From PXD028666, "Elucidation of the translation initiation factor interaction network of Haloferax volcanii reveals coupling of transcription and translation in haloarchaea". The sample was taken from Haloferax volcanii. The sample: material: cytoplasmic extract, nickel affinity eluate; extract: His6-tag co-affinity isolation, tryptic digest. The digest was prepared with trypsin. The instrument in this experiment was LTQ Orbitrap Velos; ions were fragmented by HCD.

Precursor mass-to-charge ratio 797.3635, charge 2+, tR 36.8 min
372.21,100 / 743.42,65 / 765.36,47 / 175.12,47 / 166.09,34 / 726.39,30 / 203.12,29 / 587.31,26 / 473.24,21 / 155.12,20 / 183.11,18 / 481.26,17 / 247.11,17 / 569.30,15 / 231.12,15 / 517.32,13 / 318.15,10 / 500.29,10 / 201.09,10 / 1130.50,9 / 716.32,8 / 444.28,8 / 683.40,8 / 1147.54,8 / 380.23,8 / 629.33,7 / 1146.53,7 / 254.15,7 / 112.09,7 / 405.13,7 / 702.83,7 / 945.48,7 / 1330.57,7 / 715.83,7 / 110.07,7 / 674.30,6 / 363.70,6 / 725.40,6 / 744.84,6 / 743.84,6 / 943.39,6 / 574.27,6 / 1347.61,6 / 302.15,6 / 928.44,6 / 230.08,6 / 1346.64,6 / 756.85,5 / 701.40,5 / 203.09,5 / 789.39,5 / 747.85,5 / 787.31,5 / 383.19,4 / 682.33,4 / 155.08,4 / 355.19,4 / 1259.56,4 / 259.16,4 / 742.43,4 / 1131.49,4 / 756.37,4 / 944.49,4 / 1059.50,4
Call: VM(ox)AESDSDPESVRR [0.99]
Modifications: oxidation on M2 | Elemental formula: C62H104N20O27S | Matched intensity: 47% | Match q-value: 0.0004 | Neutral mass: 1592.712 Da | Order taken from the database: V1-M2, S5-D6, S7-D8, P9-E10, S11-R13
Annotated peaks:
372.21,100 [?] / 743.42,65 [y6] / 765.36,47 [precursor-64(2+)] / 175.12,47 [y1] / 166.09,34 [?] / 726.39,30 [y6-17] / 203.12,29 [?] / 587.31,26 [?] / 473.24,21 [y8(2+)] / 155.12,20 [?] / 183.11,18 [b2-64] / 481.26,17 [?] / 247.11,17 [b2] / 569.30,15 [int PESVR] / 231.12,15 [?] / 517.32,13 [y4] / 318.15,10 [b3] / 500.29,10 [y4-17] / 201.09,10 [?] / 1130.50,9 [y10-17] / 716.32,8 [?] / 444.28,8 [?] / 683.40,8 [?] / 1147.54,8 [y10] / 380.23,8 [?] / 629.33,7 [y5-17] / 1146.53,7 [?] / 254.15,7 [b3-64] / 112.09,7 [immonium R-17] / 405.13,7 [int SDSD] / 702.83,7 [?] / 945.48,7 [y8] / 1330.57,7 [?] / 715.83,7 [?] / 110.07,7 [?] / 674.30,6 [y12(2+)] / 363.70,6 [?] / 725.40,6 [y6-18] / 744.84,6 [?] / 743.84,6 [?] / 943.39,6 [?] / 574.27,6 [y10(2+)] / 1347.61,6 [y12] / 302.15,6 [?] / 928.44,6 [?] / 230.08,6 [?] / 1346.64,6 [?] / 756.85,5 [?] / 701.40,5 [?] / 203.09,5 [?] / 789.39,5 [?] / 747.85,5 [?] / 787.31,5 [b8-64] / 383.19,4 [b4-64] / 682.33,4 [?] / 155.08,4 [?] / 355.19,4 [?] / 1259.56,4 [y11-17] / 259.16,4 [?] / 742.43,4 [?] / 1131.49,4 [?] / 756.37,4 [?] / 944.49,4 [?] / 1059.50,4 [?]